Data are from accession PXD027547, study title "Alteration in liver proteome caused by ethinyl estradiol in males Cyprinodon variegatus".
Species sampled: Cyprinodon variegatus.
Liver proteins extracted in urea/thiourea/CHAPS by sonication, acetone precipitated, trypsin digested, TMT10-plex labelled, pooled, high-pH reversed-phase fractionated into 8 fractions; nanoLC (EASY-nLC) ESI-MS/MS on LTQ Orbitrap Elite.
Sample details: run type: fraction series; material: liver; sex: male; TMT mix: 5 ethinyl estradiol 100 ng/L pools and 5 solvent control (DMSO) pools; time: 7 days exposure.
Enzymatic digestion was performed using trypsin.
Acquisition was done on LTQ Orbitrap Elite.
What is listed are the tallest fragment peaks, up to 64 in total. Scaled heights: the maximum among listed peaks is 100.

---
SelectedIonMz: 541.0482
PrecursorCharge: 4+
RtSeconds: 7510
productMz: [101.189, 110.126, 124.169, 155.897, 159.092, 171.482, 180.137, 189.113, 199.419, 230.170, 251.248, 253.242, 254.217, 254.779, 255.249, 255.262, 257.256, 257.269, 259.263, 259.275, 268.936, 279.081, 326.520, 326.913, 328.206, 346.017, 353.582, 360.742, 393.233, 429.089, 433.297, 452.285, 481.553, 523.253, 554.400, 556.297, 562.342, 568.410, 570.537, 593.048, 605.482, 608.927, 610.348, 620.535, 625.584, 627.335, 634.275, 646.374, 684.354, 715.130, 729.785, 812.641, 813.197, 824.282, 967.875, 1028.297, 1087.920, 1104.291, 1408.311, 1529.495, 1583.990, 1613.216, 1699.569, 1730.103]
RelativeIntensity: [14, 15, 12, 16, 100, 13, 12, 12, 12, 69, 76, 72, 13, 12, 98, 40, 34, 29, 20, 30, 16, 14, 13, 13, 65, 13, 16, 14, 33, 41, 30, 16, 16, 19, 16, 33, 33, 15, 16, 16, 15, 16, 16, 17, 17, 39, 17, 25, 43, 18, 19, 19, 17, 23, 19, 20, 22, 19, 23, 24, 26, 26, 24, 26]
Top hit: [TMT6plex]-YYAGWADK[TMT6plex]WEGK[TMT6plex] (0.99)
PTMs: a TMT 6/10/11-plex tag on the N-terminus, a TMT 6/10/11-plex tag on K8 and a TMT 6/10/11-plex tag on K12
Elemental formula: C95[13C]12H152N19[15N]3O25
Mass error: +1.1 ppm
Intensity explained: 24%
Cleavages seen: 7 of 11
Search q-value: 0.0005
Source protein: aldehyde dehydrogenase (NAD(+)) (A0A3Q2D3U8)
Species: Cyprinodon variegatus
Observed mass: 2160.164 Da
Peak assignments:
- 159.092: Imm-W
- 230.170: cleaved tag
- 684.354: b4
- 627.335: b3
- 556.297: b2
- 562.342: y3
- 393.233: b1
- 433.297: y2
- 646.374: y7++